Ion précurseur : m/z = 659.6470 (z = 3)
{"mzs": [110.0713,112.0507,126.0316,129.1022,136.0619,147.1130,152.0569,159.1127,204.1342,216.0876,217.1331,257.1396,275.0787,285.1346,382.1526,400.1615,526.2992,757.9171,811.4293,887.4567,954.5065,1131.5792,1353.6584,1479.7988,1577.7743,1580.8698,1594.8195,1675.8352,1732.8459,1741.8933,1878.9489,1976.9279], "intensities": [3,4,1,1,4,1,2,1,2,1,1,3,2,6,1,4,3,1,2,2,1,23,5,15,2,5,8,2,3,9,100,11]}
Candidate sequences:
1. HFDPEFVREPVPGS[Phospho]VGK | 90%
Modified residues: phosphorylation on S14
Chemical formula: C87H130N23O28P
Calculated mass: 1975.9193 Da
Precursor mass error: -0.1 ppm
Explained intensity: 35%
Backbone bonds with an ion: 5 of 16
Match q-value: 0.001
Protein match: Uncharacterized protein (A0A913WUZ6)
Protein positions: 444-460
Species: Exaiptasia diaphana
Precursor neutral mass: 1975.919 Da
Peak annotations:
- H immonium, 110.0713
- y1-18, 129.1022
- y1, 147.1130
- y2, 204.1342
- a2, 257.1396
- b2, 285.1346
- b3-18, 382.1526
- b3, 400.1615
- y6-98, 526.2992
- b11, 1353.6584
- y14-98, 1479.7988
- y14, 1577.7743
- y15-98, 1594.8195
- b15-98, 1675.8352
- b16-98, 1732.8459
- y16-98, 1741.8933
- precursor, 1976.9279

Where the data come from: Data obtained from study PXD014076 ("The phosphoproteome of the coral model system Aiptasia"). Taxonomy: Exaiptasia diaphana. Sample conditions: material: whole anemones; extract: TiO2 phosphopeptide enrichment after high pH fractionation. The peptides result from digestion with trypsin. The software merged each recognised isotope cluster into one peak at charge 1.